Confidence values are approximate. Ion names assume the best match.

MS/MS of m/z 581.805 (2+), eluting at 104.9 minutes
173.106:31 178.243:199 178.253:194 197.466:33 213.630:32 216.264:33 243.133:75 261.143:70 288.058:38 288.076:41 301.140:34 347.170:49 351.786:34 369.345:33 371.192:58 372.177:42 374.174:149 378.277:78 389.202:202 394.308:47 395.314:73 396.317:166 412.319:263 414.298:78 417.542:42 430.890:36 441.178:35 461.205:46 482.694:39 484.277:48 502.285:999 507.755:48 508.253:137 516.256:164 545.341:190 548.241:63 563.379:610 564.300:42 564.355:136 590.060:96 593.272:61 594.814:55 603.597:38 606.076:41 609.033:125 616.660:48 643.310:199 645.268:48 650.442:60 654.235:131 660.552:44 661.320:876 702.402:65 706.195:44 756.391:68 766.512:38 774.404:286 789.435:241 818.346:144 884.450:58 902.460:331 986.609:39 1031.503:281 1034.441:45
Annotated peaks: 261.143 y2+ | 389.202 y3+ | 502.285 y4+ | 702.402 y6+ | 789.435 y7+ | 374.174 b3+ | 461.205 b4+ | 548.241 b5+ | 661.320 b6+ | 774.404 b7+ | 902.460 b8+ | 1031.503 b9+ | 243.133 y2-H2O+ | 371.192 y3-H2O+ | 372.177 y3-NH3+ | 484.277 y4-H2O+ | 643.310 b6-H2O+ | 756.391 b7-H2O+ | 884.450 b8-H2O+
Sequence: MEISSILQEL
Reliability: 0.99
Monoisotopic mass: 1161.5951 Da
Cleavages seen: 7 of 9
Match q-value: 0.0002
Order taken from the database: M1-I3

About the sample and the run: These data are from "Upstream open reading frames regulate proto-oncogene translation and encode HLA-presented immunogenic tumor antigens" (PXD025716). Sample organism: Homo sapiens. There was no protease digestion in this experiment. Fragmentation was done with CID.